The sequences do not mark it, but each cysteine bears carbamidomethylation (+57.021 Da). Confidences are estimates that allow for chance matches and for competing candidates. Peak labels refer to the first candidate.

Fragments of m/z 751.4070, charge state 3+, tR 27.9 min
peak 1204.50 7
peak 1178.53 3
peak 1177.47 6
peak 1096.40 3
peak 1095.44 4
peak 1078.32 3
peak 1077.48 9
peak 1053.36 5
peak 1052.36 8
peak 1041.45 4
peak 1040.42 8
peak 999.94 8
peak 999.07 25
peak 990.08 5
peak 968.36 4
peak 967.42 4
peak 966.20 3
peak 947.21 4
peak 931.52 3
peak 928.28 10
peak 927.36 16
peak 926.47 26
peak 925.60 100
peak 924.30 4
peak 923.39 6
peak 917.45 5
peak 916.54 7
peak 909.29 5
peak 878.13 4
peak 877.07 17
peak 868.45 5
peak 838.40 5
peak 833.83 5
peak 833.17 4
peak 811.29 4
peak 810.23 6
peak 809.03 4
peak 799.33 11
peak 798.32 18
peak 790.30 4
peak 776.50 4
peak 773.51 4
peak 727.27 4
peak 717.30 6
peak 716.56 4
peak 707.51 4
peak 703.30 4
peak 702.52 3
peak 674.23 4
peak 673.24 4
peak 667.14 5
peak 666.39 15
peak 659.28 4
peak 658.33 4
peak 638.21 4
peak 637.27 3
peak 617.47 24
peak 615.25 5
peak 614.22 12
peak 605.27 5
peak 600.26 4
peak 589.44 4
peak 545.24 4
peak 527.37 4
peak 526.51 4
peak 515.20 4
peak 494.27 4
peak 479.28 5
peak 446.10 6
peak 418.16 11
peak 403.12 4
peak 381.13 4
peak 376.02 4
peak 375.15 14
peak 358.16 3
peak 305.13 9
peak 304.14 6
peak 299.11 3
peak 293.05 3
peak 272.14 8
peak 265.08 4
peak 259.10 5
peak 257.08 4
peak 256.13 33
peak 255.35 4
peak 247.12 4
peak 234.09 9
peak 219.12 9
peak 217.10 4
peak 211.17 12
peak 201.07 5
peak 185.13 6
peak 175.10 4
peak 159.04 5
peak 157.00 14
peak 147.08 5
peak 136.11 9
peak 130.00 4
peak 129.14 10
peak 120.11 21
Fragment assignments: [(147.08, "y1 +K"), (234.09, "y2 +S"), (305.13, "y3 +A"), (418.16, "y4 +L"), (614.22, "y6 +PV"), (798.32, "y8 +PS"), (1040.42, "y10 +IE"), (1177.47, "y11 +H"), (877.07, "y16²⁺"), (925.60, "y17²⁺ +P"), (617.47, "y17³⁺"), (999.07, "y18²⁺ +F"), (666.39, "y18³⁺"), (1077.48, "y20²⁺ +GV"), (157.00, "b2 +VG"), (256.13, "b3 +V"), (403.12, "b4 +F"), (375.15, "a4"), (120.11, "Imm-F"), (615.25, "y6+i"), (799.33, "y8+i"), (1041.45, "y10+i"), (1178.53, "y11+i")]
Shortlist:
1. VGVFPSNFVQHIEPSPVLASK, 0.99
Mods: none | Theoretical neutral mass: 2251.2001 Da | Precursor error: -0.4 ppm | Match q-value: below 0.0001 | Protein match: CIN85 and CD2AP related, isoform J (cindr, A0A0B4KI34) | Taxon: Drosophila melanogaster | Measured neutral mass: 2251.199 Da | Order taken from the database: S6-Q10, I12-E13, P14-S15, P16-V17

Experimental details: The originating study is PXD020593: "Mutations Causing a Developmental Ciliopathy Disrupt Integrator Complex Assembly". Species in the dataset: Drosophila melanogaster and Homo sapiens. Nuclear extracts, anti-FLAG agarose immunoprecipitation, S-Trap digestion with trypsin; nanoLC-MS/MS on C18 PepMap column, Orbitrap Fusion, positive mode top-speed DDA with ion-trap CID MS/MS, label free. Sample conditions: strain: S2. Peptides were generated by digestion with trypsin. Mass spectrometer: Orbitrap Fusion. Low-resolution MS/MS; allow 0.5 m/z on fragment masses.